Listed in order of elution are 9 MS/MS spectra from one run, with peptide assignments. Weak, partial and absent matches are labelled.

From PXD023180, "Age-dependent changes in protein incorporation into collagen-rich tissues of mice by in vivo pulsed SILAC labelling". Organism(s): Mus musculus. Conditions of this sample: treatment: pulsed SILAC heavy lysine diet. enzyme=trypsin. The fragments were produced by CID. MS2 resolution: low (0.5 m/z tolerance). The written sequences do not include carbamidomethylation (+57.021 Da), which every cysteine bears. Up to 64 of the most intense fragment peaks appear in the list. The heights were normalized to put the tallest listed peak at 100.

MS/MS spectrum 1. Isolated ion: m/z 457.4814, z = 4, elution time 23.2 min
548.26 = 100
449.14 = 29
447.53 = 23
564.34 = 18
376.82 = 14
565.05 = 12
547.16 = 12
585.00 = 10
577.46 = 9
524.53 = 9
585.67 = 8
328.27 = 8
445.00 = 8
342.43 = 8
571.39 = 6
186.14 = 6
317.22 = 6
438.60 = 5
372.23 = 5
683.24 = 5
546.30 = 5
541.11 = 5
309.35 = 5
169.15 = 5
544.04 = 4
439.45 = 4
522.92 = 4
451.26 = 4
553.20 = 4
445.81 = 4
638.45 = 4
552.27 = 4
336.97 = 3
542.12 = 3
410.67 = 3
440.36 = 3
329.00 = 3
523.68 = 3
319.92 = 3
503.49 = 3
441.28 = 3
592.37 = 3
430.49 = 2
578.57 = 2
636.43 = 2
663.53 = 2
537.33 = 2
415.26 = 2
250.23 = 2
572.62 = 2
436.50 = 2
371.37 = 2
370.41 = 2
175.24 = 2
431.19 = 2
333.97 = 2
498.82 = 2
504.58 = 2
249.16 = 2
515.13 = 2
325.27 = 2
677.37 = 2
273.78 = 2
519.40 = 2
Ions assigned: -
Top candidate: no reliable match

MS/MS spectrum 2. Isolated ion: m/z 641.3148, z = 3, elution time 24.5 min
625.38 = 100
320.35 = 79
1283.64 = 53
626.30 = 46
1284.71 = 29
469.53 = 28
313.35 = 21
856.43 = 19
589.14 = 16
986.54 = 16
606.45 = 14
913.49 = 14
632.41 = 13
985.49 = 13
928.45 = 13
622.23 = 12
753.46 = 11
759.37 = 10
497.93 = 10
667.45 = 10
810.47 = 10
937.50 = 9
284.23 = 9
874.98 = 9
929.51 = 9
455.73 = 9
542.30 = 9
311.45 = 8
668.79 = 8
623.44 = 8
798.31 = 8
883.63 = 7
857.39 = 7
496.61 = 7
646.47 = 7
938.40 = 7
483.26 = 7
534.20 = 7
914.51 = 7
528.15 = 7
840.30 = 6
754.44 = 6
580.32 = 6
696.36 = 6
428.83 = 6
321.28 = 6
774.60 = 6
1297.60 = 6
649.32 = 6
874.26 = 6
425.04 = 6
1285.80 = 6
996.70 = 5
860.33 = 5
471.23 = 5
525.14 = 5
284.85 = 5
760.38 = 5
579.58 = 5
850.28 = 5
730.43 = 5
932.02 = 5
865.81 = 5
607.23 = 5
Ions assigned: 313.35 is y7++, 469.53 is y11++, 471.23 is y5, 497.93 is y12++, 625.38 is y7, 626.30 is y7 13C, 649.32 is b15++, 696.36 is y8, 753.46 is y9, 754.44 is y9 13C, 760.38 is b8, 810.47 is b19++, 928.45 is b10, 929.51 is b10 13C, 937.50 is y11, 985.49 is b11, 1297.60 is b15
Top candidate: SGDRGETGPAGPSGAPGPAGAR
Confidence in the match: 80%
Not ruled out: another sequence or form (prob. 20%)

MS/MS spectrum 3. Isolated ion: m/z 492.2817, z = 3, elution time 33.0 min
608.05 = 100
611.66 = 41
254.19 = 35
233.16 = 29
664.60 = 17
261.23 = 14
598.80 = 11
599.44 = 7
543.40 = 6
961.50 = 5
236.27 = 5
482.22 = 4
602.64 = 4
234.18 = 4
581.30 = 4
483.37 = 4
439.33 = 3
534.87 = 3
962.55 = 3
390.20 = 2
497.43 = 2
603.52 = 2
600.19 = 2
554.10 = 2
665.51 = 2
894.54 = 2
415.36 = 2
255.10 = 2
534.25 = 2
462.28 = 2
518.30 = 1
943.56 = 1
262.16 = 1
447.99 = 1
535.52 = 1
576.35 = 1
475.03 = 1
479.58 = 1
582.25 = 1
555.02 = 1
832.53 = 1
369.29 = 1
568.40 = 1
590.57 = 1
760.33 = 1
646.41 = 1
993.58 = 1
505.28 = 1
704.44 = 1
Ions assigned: 233.16 is a2, 236.27 is y2-H2O, 254.19 is y2, 261.23 is b2, 390.20 is b3, 482.22 is y4, 497.43 is b8++, 543.40 is y9++, 581.30 is y5, 582.25 is y5 13C, 598.80 is y10-H2O++, 608.05 is y10++, 611.66 is b10++, 664.60 is y11++
Top candidate: FLEQQNK(+6)VLDTK(+6)
Confidence in the match: 99%
Error: +0.2 ppm

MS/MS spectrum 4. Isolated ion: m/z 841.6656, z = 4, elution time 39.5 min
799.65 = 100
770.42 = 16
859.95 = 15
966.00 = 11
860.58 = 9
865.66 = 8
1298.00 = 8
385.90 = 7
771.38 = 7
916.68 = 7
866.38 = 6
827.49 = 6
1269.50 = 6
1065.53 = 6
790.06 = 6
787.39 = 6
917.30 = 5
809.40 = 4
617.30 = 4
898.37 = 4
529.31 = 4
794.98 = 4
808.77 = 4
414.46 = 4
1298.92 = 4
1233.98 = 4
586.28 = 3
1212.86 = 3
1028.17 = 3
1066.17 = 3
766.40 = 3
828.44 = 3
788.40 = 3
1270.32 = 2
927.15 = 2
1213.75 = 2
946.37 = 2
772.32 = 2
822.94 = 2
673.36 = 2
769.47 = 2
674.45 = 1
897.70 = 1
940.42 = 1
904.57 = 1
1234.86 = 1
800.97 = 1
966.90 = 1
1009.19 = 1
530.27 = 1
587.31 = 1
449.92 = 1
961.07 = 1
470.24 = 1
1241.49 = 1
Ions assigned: 385.90 is y8++, 470.24 is b5, 529.31 is y5, 530.27 is y5 13C, 586.28 is y6, 587.31 is y6 13C, 617.30 is b6, 770.42 is y8, 771.38 is y8 13C, 787.39 is b8, 788.40 is b8 13C, 809.40 is y9-H2O, 827.49 is y9, 828.44 is y9 13C, 859.95 is y28+++, 865.66 is b28+++
Top candidate: GLP(ox)GEFGLP(ox)GP(ox)AGPRGERGTP(ox)GESGAAGPSGPIGSR
Confidence in the match: 20%
Not ruled out: GLP(ox)GEFGLP(ox)GPAGP(ox)RGERGTP(ox)GESGAAGPSGPIGSR (prob. 20%); another sequence or form (prob. 60%)
Too few site-determining ions to place the modification firmly.

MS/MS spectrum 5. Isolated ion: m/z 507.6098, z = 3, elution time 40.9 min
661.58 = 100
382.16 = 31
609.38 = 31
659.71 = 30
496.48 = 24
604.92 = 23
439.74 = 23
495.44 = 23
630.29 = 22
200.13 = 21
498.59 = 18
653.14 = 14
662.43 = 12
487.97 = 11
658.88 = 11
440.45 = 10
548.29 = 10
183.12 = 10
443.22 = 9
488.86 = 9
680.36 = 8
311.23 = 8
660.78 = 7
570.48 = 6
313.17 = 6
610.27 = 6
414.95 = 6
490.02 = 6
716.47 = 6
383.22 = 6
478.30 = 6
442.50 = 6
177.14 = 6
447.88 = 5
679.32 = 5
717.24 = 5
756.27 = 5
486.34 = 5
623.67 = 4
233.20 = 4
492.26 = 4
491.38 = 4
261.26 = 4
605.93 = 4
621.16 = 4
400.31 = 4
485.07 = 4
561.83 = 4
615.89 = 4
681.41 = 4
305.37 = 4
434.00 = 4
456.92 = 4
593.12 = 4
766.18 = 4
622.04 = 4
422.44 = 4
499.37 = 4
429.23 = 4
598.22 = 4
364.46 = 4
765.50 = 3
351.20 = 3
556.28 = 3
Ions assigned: 183.12 is b2-NH3, 200.13 is b2, 311.23 is y3, 313.17 is b3, 382.16 is y4, 495.44 is y5, 548.29 is y10++, 604.92 is y11++, 609.38 is y6, 610.27 is y6 13C, 661.58 is y12++, 765.50 is b7
Top candidate: AQIIHDSFNLASAK(+6)
Confidence in the match: 99%
Error: -1.0 ppm
Source protein: Aminopeptidase N (Anpep, P97449)

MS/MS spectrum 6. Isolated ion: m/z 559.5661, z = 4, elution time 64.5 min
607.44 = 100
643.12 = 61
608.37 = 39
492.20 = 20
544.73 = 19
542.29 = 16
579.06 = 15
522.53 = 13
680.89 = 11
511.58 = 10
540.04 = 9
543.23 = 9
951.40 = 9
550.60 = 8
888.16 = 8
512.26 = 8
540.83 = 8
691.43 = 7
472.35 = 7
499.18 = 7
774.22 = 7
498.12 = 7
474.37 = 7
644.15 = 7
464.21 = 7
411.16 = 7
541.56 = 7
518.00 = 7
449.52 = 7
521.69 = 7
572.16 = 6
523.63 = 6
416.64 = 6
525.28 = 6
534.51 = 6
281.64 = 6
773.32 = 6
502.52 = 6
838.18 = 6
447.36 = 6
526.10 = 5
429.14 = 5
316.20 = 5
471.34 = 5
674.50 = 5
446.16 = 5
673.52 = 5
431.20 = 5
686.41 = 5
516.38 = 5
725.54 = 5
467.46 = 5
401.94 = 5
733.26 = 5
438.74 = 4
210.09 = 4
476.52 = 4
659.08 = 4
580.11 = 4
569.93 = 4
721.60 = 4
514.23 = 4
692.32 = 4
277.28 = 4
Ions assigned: 511.58 is b9++, 522.53 is y9++, 540.04 is b10++, 579.06 is y10++, 607.44 is y11++, 643.12 is y12++, 691.43 is b6, 692.32 is b6 13C, 888.16 is y16++, 951.40 is b8
Top candidate: VK(+6)NLTEEMAGLDENIAK(+6)LTK(+6)
Confidence in the match: 90%
Error: +1.2 ppm

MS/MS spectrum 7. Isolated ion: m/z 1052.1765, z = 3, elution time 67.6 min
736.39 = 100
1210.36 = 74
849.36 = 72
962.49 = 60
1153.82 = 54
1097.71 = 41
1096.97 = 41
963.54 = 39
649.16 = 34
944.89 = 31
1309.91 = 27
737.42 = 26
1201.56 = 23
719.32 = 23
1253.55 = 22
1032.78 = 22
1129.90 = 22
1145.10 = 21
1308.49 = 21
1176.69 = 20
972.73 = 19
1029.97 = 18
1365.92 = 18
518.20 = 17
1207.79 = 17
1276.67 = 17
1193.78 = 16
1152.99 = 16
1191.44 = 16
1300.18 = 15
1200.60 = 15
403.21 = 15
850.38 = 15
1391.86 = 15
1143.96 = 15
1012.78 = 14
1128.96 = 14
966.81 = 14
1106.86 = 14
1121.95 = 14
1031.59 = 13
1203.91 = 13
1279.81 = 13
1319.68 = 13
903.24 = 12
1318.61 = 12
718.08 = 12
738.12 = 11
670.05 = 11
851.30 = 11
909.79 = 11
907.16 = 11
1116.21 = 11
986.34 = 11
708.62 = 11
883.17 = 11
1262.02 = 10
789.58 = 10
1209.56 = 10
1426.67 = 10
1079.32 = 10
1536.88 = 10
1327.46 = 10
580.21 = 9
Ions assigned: 403.21 is y3, 518.20 is y4, 649.16 is y5, 719.32 is y6-NH3, 736.39 is y6, 737.42 is y6 13C, 789.58 is y14++, 849.36 is y7, 850.38 is y7 13C, 962.49 is y8, 963.54 is y8 13C, 972.73 is y17++, 1096.97 is b19++, 1097.71 is b9, 1152.99 is b20++, 1200.60 is b21-H2O++, 1209.56 is b21++, 1253.55 is b22++, 1276.67 is y11, 1308.49 is y23++, 1318.61 is b23++, 1365.92 is y24++, 1391.86 is y12
Top candidate: YLFDTELSQIQTHVSDTNVILSMDNNR as its M+1 isotope
Confidence in the match: 80%
Not ruled out: another sequence or form (prob. 20%)

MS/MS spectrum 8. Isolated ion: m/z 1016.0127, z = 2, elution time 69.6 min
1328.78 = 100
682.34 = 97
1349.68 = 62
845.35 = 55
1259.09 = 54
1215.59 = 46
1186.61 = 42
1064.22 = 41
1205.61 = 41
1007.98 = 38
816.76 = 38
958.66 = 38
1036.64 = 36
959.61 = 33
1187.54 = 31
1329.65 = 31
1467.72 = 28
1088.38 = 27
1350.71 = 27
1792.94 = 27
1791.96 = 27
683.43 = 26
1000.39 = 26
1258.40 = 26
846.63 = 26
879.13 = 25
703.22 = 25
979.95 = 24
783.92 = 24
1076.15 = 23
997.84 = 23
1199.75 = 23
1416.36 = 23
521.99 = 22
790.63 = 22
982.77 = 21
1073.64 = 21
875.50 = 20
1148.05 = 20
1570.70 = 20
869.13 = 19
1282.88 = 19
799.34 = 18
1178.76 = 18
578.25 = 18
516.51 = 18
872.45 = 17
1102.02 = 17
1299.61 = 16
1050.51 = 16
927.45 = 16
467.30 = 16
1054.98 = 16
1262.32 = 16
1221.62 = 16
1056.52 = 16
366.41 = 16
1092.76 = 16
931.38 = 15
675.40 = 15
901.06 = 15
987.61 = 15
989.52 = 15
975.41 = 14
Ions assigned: 467.30 is y4, 675.40 is a6, 682.34 is y6, 683.43 is y6 13C, 703.22 is b6, 799.34 is b7-NH3, 845.35 is y7, 927.45 is b8-NH3, 958.66 is y8, 1007.98 is p-NH3++, 1056.52 is b9-NH3, 1073.64 is b9, 1186.61 is b10, 1187.54 is b10 13C, 1215.59 is y10, 1328.78 is y11, 1329.65 is y11 13C, 1349.68 is b11, 1350.71 is b11 13C, 1791.96 is b15, 1792.94 is b15 13C
Top candidate: NM(ox)AEQIIQEIYSQVQSK(+6)
Confidence in the match: 90%
Error: +1.1 ppm
Source protein: Transketolase (Tkt, P40142)

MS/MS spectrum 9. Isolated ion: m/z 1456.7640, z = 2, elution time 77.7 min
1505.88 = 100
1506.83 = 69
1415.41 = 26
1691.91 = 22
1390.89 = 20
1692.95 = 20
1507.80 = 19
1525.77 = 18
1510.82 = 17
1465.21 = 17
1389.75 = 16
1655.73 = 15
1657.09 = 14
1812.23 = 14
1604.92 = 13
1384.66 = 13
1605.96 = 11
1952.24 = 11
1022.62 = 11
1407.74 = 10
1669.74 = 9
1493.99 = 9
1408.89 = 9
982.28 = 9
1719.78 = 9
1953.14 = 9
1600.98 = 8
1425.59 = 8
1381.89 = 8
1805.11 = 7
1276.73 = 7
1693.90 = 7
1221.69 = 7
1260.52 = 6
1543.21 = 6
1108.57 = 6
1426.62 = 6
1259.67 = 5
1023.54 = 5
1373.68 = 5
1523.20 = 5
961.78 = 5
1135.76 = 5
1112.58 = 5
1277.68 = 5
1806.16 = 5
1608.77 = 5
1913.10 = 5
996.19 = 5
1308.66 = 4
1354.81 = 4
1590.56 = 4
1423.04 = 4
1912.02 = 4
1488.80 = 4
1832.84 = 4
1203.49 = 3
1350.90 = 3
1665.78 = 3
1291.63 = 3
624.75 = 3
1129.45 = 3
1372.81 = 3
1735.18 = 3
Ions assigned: 1022.62 is y10, 1023.54 is y10 13C, 1108.57 is b10, 1135.76 is y11, 1221.69 is b11, 1291.63 is b12-NH3, 1308.66 is b12, 1389.75 is b13-H2O, 1390.89 is y13-H2O or b13-NH3, 1407.74 is b13, 1488.80 is y14-NH3, 1505.88 is y14, 1506.83 is y14 13C, 1604.92 is y15, 1605.96 is y15 13C, 1691.91 is y16, 1692.95 is y16 13C, 1805.11 is y17, 1806.16 is y17 13C, 1952.24 is y18, 1953.14 is y18 13C
Top candidate: GLYGINEDVFLSVPCILGQNGISDVVK(+6)
Confidence in the match: 90%
Error: +1.3 ppm
Source protein: L-lactate dehydrogenase A chain (Ldha, P06151)